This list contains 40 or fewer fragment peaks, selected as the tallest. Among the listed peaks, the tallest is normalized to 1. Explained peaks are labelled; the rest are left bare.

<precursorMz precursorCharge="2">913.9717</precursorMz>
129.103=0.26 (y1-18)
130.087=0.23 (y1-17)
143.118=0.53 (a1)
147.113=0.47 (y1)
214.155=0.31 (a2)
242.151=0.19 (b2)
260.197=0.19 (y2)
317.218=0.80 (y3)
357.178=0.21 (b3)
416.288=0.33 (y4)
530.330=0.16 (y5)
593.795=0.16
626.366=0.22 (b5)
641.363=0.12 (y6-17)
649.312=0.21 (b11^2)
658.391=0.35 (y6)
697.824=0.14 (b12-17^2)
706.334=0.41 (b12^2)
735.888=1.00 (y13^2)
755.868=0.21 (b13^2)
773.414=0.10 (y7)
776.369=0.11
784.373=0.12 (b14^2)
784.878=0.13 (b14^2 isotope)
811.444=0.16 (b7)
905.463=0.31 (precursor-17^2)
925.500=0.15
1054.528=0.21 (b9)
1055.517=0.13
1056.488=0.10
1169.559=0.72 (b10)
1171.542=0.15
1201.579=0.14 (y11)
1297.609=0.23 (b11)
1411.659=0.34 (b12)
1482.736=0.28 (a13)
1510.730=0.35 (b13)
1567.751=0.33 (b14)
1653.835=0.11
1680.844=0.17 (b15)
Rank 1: (cam)-LADLRGQNEDQNVGIK [0.50]

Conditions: The proteins had been digested by trypsin. The instrument was Q Exactive, and the fragmentation method was HCD.